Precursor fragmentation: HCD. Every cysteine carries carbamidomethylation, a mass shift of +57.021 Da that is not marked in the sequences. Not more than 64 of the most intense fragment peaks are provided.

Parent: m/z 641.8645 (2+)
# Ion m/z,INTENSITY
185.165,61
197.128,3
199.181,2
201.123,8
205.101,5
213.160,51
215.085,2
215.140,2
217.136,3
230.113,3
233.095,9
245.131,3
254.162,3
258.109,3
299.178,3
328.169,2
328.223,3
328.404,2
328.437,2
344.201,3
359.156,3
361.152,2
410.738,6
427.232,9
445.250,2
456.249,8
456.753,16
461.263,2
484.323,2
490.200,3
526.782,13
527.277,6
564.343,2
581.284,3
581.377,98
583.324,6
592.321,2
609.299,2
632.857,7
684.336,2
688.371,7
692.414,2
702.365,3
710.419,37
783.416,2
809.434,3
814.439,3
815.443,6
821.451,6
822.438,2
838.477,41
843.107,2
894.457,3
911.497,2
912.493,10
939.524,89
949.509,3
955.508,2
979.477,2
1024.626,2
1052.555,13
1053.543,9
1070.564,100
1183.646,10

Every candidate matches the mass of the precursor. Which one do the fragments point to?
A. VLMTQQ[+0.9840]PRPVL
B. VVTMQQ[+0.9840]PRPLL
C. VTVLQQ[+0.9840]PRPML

The answer is A, VLMTQQ[+0.9840]PRPVL.

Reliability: secure, 99%
What each peak is: 185.165 [a2]; 197.128 [int. PV]; 205.101 [int. MT-CO]; 213.160 [b2]; 215.085 [int. MT-H2O]; 217.136 [int. LM-CO]; 230.113 [int. TQ]; 233.095 [int. MT]; 245.131 [int. LM]; 254.162 [int. PR]; 258.109 [int. QQ[+0.9840]]; 328.223 [y3]; 344.201 [b3]; 359.156 [int. TQQ[+0.9840]]; 361.152 [int. MTQ]; 427.232 [b4-H2O]; 445.250 [b4]; 461.263 [y8-H2O 2+]; 484.323 [y4]; 490.200 [int. MTQQ[+0.9840]]; 526.782 [b9 2+]; 527.277 [y9-NH3 2+]; 581.377 [y5]; 583.324 [y10-H2O 2+]; 592.321 [y10 2+]; 632.857 [parent-H2O 2+]; 684.336 [b6-H2O]; 710.419 [y6]; 821.451 [y7-NH3]; 838.477 [y7]; 939.524 [y8]; 955.508 [b8]; 1052.555 [b9]; 1053.543 [y9-NH3]; 1070.564 [y9]; 1183.646 [y10]